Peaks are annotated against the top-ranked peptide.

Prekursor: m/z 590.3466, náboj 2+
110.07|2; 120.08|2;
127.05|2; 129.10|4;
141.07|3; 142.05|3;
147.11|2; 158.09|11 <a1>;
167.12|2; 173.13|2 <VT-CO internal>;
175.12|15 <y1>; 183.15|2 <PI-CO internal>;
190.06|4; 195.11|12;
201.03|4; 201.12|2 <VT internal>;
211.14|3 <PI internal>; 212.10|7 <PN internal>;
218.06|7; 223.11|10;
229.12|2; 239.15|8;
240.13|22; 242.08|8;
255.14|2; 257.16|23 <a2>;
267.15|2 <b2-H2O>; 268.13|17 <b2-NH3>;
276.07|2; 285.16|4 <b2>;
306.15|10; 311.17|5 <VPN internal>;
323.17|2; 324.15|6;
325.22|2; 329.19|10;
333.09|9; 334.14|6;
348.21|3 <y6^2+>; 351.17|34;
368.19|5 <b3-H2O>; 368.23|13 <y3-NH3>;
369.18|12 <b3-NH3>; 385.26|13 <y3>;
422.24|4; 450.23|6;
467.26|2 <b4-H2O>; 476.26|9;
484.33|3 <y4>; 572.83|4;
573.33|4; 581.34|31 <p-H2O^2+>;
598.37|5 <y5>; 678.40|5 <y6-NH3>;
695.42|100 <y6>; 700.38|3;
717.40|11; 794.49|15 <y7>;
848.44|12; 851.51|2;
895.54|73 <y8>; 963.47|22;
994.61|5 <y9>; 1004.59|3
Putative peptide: (cam)-QVTVPNVPIR
Match confidence: fair, 80%
Observed mass: 1178.679 Da

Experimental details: The protein sample was treated with trypsin for digestion. Measured on Q Exactive.